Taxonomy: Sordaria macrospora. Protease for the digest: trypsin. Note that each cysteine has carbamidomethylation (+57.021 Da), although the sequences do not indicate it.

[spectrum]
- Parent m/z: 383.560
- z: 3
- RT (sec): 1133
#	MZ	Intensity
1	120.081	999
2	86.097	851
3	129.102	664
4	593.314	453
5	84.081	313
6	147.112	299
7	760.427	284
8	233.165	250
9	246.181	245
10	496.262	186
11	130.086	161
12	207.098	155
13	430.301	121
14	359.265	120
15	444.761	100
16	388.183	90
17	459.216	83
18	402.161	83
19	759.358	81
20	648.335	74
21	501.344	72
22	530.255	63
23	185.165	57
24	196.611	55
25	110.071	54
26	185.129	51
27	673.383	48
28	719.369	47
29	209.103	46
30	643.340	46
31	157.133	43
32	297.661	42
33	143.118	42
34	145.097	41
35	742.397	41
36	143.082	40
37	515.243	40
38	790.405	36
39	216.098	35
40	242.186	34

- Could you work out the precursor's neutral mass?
  1147.658 Da, where the mass equals 3 times (m/z − 1.00728).

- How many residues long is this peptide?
  The peptide has 11 residues.

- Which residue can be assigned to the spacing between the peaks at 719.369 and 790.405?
  The spacing of 71.036 matches alanine (A), whose residue mass is 71.037.

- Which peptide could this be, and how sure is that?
  FIKSGDAAIVK
Confidence: 0.99
Not ruled out: n/a

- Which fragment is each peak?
  147.112 -> y1 | 246.181 -> y2 | 359.265 -> y3 | 430.301 -> y4 | 501.344 -> y5 | 673.383 -> y7 | 444.761 -> y9++ | 648.335 -> b6 | 719.369 -> b7 | 790.405 -> b8 | 129.102 -> y1-H2O | 130.086 -> y1-NH3 | 233.165 -> a2 | 143.082 -> AA internal | 157.133 -> AI-CO internal | 185.129 -> AI internal | 242.186 -> IK internal | 388.183 -> KSGD internal | 84.081 -> Imm-K-NH3 | 86.097 -> Imm-L/I | 120.081 -> Imm-F

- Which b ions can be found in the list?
  b6, b7 and b8.

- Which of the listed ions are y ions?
  y1, y2, y3, y4, y5, y7 and y9.